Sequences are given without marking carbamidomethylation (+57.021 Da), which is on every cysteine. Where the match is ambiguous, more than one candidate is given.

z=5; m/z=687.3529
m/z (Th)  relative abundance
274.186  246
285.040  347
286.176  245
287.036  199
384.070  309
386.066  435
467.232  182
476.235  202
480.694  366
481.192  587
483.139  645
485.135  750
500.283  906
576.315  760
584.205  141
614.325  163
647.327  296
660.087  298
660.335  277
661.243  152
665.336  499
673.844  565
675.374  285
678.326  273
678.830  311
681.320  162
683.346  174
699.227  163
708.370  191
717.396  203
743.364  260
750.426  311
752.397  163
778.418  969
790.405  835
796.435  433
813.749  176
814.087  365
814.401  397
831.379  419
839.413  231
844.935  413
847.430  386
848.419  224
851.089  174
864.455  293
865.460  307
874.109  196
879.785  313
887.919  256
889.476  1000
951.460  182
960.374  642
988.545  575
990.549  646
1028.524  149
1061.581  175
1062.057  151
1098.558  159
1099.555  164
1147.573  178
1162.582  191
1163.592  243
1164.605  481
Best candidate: EGAARPTLPTGQMPSHLGATLPIGQHAAGDPEVR
Assignment confidence: probable
Chemical formula: C147H238N46O47S; Calculated monoisotopic mass: 3431.7368 Da; Explained intensity: 36%; Bonds covered: 12 of 33; Protein: SHC-transforming protein 1 (Shc1, G3HC68); Residues: 370-403; Precursor neutral mass: 3431.728 Da; Order not shown by the fragments: E1-T7, G11-M13, P14-L17, G18-L21, P22-Q25, A28-D30, P31-E32, V33-R34
Assignments:
m/z 274.186: y2
m/z 286.176: int. ATL
m/z 467.232: b5-18
m/z 476.235: y9^2
m/z 500.283: y4
m/z 647.327: b13-17^2
m/z 665.336: b7-18
m/z 673.844: y13^2
m/z 683.346: b7
m/z 708.370: y21^3
m/z 743.364: y7
m/z 778.418: b8-18
m/z 796.435: b8
m/z 813.749: y24^3
m/z 814.087: y24^3 13C
m/z 814.401: y8
m/z 844.935: y17^2
m/z 847.430: y25^3
m/z 879.785: y26^3
m/z 951.460: y9
m/z 1062.057: y21^2
m/z 1162.582: b12-17
m/z 1163.592: b12-17 13C

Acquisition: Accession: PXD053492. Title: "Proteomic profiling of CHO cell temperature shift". The sample is from Cricetulus griseus. Conditions of this sample: strain: CHO-K1 (monoclonal antibody producing); material: cells; medium: SFM-II; treatment: 37 °C (no shift). Enzyme: trypsin. The mass spectrometer used was Orbitrap Eclipse, with HCD as the fragmentation method.